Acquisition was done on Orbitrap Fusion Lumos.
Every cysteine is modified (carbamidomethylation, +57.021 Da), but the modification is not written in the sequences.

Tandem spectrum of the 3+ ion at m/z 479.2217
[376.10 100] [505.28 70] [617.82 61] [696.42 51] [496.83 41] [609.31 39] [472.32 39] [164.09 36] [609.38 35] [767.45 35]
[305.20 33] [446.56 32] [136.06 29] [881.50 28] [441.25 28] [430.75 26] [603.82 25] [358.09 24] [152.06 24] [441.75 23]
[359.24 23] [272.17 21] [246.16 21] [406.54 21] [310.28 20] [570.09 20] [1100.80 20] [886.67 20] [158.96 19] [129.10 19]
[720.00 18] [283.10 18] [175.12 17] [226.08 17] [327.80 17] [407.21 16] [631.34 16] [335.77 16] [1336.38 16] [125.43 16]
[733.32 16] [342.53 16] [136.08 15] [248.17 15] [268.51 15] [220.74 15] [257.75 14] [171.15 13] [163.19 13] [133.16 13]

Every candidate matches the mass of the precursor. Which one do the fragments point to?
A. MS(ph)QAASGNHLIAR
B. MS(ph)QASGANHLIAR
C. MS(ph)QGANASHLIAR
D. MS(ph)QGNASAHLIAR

C, that is, MS(ph)QGANASHLIAR. How many b and y ions does each candidate match? 7 for A, 7 for B, 11 for C and 8 for D.

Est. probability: 0.99
Identified fragments:
y1	175.12
y2	246.16
y3	359.24
y4	472.32
y5	609.38
y5 2+	305.20
y6	696.42
y7	767.45
y8	881.50
y8 2+	441.25
y10 2+	505.28
y12-H3PO4 2+	603.82
parent-H3PO4 3+	446.56
y8 2+ M+1	441.75